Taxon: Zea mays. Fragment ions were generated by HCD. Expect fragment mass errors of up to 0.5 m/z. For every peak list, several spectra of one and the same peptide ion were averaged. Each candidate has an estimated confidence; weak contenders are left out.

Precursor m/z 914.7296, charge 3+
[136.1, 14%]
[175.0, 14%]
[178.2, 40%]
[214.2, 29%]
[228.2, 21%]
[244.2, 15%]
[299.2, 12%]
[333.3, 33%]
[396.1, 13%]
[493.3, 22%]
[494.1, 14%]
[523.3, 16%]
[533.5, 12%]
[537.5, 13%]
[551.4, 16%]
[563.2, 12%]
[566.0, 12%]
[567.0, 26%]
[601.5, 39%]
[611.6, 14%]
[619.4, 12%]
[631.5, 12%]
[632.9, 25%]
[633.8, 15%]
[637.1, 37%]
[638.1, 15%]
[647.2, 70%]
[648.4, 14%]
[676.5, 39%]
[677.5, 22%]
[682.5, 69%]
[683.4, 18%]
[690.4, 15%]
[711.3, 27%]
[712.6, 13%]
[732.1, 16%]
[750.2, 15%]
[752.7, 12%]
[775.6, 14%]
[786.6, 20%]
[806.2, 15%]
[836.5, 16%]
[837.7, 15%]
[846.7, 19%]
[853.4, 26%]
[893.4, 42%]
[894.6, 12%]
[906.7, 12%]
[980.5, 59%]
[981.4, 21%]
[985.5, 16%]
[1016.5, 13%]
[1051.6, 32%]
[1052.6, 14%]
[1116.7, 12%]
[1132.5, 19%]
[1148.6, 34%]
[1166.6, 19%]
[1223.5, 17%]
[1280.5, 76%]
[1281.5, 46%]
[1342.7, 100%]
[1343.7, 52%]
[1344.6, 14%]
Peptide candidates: {"AAALSHPAHEFC(+57.02)AVGGDASGC(+57.02)GGGGDGTR": "very high"}
PTMs: carbamidomethylation on C12 and carbamidomethylation on C21 | Elemental formula: C110H168N38O41S2 | Bond coverage: 17 of 28
Fragment assignments: y3 333.3 | y7 619.4 | y8 676.5 | y9 836.5 | y10 893.4 | y11 980.5 | y12 1051.6 | y13 1166.6 | y14 1223.5 | y15 1280.5 | y16^2 690.4 | b3 214.2 | b6 551.4 | b7 648.4 | b10 985.5 | b10^2 493.3 | b11 1132.5 | b11^2 567.0 | b12^2 647.2 | b13^2 682.5 | b14^2 732.1 | b17^2 846.7 | y18^2 or y25^3 806.2 | y8 isotope 677.5 | y10 isotope 894.6 | y11 isotope 981.4 | y12 isotope 1052.6 | y15 isotope 1281.5